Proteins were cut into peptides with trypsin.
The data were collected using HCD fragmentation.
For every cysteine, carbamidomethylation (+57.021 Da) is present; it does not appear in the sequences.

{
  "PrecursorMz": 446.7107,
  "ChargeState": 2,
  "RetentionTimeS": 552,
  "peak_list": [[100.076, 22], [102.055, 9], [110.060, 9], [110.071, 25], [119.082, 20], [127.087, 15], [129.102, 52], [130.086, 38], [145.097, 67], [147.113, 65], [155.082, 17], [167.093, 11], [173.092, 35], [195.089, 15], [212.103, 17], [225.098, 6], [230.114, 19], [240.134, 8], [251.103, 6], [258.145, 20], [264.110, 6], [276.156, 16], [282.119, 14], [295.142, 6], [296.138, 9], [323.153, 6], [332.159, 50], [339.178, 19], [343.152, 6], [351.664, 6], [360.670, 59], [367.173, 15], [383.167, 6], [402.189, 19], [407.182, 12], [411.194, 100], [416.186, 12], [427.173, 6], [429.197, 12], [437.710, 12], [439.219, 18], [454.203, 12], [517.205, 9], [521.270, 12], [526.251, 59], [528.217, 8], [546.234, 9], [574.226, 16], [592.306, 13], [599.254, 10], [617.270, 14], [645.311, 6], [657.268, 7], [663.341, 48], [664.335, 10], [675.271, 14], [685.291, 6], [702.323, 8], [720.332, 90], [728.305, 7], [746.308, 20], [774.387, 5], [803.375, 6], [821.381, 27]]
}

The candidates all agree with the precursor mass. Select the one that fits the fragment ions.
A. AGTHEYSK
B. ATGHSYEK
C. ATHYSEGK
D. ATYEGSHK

ATGHSYEK, labeled B. The matched b and y ions number 8 for A, 15 for B, 7 for C and 7 for D.

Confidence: 0.99
Peak assignments: 147.11 = y1 +K; 276.16 = y2 +E; 439.22 = y3 +Y; 526.25 = y4 +S; 332.16 = y5++ +H; 720.33 = y6 +G; 360.67 = y6++; 821.38 = y7 +T; 411.19 = y7++; 173.09 = b2 +AT; 230.11 = b3 +G; 367.17 = b4 +H; 454.20 = b5 +S; 617.27 = b6 +Y; 746.31 = b7 +E; 129.10 = y1-H2O; 130.09 = y1-NH3; 258.15 = y2-H2O; 323.15 = y5-H2O++; 702.32 = y6-H2O; 351.66 = y6-H2O++; 803.38 = y7-H2O; 402.19 = y7-H2O++; 155.08 = b2-H2O; 212.10 = b3-H2O; 599.25 = b6-H2O; 728.31 = b7-H2O; 145.10 = a2; 339.18 = a4; 437.71 = precursor-H2O++; 167.09 = internal GH-CO; 195.09 = internal GH; 225.10 = internal HS; 251.10 = internal SY; 264.11 = internal GHS-H2O; 282.12 = internal GHS; 296.14 = internal TGH; 383.17 = internal TGHS; 517.21 = internal HSYE; 102.06 = E immonium; 110.07 = H immonium